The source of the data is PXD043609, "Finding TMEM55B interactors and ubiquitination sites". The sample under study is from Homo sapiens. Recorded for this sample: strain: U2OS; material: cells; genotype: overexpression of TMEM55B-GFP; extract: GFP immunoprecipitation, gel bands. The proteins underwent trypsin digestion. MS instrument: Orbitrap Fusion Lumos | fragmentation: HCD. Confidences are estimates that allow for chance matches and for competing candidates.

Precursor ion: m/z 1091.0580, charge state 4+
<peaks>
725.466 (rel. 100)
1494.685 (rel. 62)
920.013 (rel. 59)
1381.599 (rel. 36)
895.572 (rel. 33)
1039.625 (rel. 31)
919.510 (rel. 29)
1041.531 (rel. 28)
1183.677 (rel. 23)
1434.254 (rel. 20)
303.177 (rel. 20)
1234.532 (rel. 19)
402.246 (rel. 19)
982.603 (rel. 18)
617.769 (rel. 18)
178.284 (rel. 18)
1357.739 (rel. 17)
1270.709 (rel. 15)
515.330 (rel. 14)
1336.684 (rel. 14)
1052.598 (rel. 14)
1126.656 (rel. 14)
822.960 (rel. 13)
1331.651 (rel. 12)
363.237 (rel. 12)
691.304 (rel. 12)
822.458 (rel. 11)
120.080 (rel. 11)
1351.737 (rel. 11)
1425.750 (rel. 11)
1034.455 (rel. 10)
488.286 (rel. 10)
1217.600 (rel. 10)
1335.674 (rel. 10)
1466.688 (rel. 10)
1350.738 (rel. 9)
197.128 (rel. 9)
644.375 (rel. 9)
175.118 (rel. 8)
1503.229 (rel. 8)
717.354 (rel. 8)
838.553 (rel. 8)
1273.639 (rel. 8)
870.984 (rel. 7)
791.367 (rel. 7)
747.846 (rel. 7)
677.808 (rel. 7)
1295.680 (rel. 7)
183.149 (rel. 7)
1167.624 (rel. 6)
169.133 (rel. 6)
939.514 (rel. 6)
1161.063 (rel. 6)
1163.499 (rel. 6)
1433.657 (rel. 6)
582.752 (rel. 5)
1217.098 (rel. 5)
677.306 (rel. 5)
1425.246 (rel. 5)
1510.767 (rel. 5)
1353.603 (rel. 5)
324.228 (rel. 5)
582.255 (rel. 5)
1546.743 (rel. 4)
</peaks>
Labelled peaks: y1 +R at 175.118, y2 +Q at 303.177, y3 +V at 402.246, y4 +L at 515.330, y6 +PL at 725.466, y6++ at 363.237, y7 +L at 838.553, y8 +G at 895.572, y9 +S at 982.603, y10 +G at 1039.625, y11 +S at 1126.656, y12 +G at 1183.677, y13 +S at 1270.709, y14 +S at 1357.739, y28++ at 1434.254, b6 at 791.367, b8 +QD at 1034.455, b9 +E at 1163.499, b9++ at 582.255, b10 +A at 1234.532, b10++ at 617.769, b11 +F at 1381.599, b11++ at 691.304, b12 +I at 1494.685, b12++ at 747.846, b21++ at 1217.098, b22++ +I at 1273.639, y28-H2O++ at 1425.246, y28-NH3++ at 1425.750, a11 at 1353.603, a12 at 1466.688, int(PV-CO) at 169.133, int(PV) at 197.128, int(LPL) at 324.228, imm(F) at 120.080, b9++ isotope at 582.752, b21++ isotope at 1217.600
Putative peptide: YNRDLEQDEAFIPVGESLKDLIDQSQSSGSGSGLPLLVQR, probability 99%
Modified residues: none
Molecular formula: C188H302N52O67
Monoisotopic mass: 4360.1823 Da
Intensity explained: 65%
Backbone bonds with an ion: 21 of 39
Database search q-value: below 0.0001
Measured neutral mass: 4360.203 Da
Residues the ladder does not order: Y1-E6, Q7-D8, P13-L21, D23-Q26, P35-L36